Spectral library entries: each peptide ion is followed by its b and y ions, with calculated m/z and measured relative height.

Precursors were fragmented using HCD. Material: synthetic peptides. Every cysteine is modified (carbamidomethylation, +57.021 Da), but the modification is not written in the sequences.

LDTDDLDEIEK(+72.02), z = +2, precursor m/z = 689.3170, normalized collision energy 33
229.1183, 100 "b2"
330.1660, 12 "b3"
590.3032, 31 "y4"
705.3301, 62 "y5"
818.4142, 40 "y6"
933.4412, 94 "y7"
1048.4680, 43 "y8"
1149.5157, 95 "y9"
1264.5427, 83 "y10"

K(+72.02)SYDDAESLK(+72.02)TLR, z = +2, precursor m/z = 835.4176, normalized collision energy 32
175.1190, 99 "y1"
288.1554, 100 "b2"
288.2030, 26 "y2"
389.2507, 41 "y3"
395.2451, 4 "y6^2"
451.2187, 41 "b3"
566.2457, 35 "b4"
589.3668, 42 "y4"
641.2959, 2 "b10^2"
681.2726, 30 "b5"
702.4509, 33 "y5"
752.3098, 10 "b6"
789.4828, 88 "y6"
881.3523, 1 "b7"
918.5255, 73 "y7"
989.5626, 49 "y8"
1104.5895, 56 "y9"
1219.6165, 63 "y10"
1382.6798, 76 "y11"
1469.7118, 64 "y12"

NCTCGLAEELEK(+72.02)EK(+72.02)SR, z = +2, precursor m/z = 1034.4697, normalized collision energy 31
175.1190, 58 "y1"
262.1510, 52 "y2"
376.1285, 24 "b3"
462.2671, 38 "y3"
581.8011, 12 "y8^2"
591.3097, 47 "y4"
738.3831, 17 "y11^2"
777.3018, 11 "b7"
791.4258, 69 "y5"
803.8398, 11 "b13^2"
903.8979, 25 "b14^2"
920.4683, 79 "y6"
1033.5524, 8 "y7"
1162.5950, 45 "y8"
1291.6376, 39 "y9"
1362.6747, 100 "y10"
1475.7588, 41 "y11"
1532.7803, 27 "y12"

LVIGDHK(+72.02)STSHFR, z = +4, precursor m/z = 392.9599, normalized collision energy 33
175.1190, 43 "y1"
213.1598, 12 "b2"
230.1268, 13 "y3^2"
273.6428, 4 "y4^2"
322.1874, 36 "y2"
324.1666, 2 "y5^2"
357.8492, 10 "y8^3"
367.6826, 4 "y6^2"
396.1915, 2 "y9^3"
415.1987, 9 "y10^3"
452.8933, 3 "y11^3"
459.2463, 22 "y3"
467.7407, 10 "y7^2"
536.2701, 38 "y8^2"
546.2783, 30 "y4"
593.7836, 7 "y9^2"
622.2944, 30 "y10^2"
624.3226, 1 "b11^2"
647.3260, 26 "y5"
678.8364, 6 "y11^2"
734.3580, 100 "y6"
934.4741, 67 "y7"
1071.5330, 3 "y8"